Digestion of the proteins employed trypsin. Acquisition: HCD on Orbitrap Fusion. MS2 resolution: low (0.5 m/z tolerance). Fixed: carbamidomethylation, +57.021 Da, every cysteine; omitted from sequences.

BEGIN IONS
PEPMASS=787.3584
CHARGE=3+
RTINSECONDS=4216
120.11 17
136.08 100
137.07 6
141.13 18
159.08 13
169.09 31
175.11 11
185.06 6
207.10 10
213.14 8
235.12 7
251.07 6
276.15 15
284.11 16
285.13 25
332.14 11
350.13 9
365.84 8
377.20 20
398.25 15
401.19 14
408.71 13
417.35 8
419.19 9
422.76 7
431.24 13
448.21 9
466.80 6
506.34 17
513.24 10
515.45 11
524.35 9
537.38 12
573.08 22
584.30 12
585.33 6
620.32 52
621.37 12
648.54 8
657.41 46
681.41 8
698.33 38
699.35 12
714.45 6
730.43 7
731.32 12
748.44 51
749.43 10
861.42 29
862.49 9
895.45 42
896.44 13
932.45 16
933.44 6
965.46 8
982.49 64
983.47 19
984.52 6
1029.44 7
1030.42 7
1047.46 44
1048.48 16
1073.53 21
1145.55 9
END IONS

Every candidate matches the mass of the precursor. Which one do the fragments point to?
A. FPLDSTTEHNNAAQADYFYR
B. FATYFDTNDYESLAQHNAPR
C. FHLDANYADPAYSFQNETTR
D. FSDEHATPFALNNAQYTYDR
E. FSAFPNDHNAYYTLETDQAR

Choice C (FHLDANYADPAYSFQNETTR).

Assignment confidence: high
Fragment ions: imm. F 120.11; imm. Y 136.08; y1 175.11; y2 276.15; b2 285.13; y3 377.20; b3 398.25; b7^2 431.24; y7^2 448.21; b8^2 466.80; y4 506.34; b4 513.24; b9^2 524.35; b5 584.30; b5 isotope 585.33; y5 620.32; y5 isotope 621.37; y11-18^2 648.54; y11^2 657.41; b6 698.33; b6 isotope 699.35; y6-18 730.43; y6-17 731.32; y6 748.44; y6 isotope 749.43; b7 861.42; b7 isotope 862.49; y7 895.45; y7 isotope 896.44; b8 932.45; b8 isotope 933.44; y8-17 965.46; y8 982.49; y8 isotope 983.47; b9 1047.46; b9 isotope 1048.48; y9 1145.55